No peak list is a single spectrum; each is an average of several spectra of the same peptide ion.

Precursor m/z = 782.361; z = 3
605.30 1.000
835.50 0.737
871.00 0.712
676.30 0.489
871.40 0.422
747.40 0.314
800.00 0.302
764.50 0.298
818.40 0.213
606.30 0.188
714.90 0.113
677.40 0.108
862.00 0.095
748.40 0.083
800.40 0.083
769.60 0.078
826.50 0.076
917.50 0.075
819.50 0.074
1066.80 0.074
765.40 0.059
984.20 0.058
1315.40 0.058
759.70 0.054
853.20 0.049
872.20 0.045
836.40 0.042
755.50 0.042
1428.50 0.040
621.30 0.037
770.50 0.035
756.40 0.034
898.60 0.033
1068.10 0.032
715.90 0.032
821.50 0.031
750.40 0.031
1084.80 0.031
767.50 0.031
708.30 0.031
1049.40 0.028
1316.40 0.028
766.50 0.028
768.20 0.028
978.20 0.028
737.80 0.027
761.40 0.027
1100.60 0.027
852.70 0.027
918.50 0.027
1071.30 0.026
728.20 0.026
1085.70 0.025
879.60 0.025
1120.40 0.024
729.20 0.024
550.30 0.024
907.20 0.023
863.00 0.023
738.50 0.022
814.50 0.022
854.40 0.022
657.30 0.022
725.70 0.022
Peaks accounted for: 835.50 -> b(15)^2+; 676.30 -> y(5); 747.40 -> y(6); 800.00 -> b(14)^2+; 764.50 -> b(13)^2+; 818.40 -> y(7); 714.90 -> b(12)^2+; 677.40 -> y(5) isotope; 748.40 -> y(6) isotope; 917.50 -> y(8); 819.50 -> y(7) isotope; 1428.50 -> b(12); 1049.40 -> b(9)
Match: QGHLQENEIECM(ox)VAAEIMQR [90%]
Molecular formula: C95H157N29O34S3
Calculated monoisotopic mass: 2344.0610 Da

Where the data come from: Species of origin: Rattus norvegicus. Fragmentation method: CID. Fragments were measured at unit resolution, so match them within 0.5 m/z.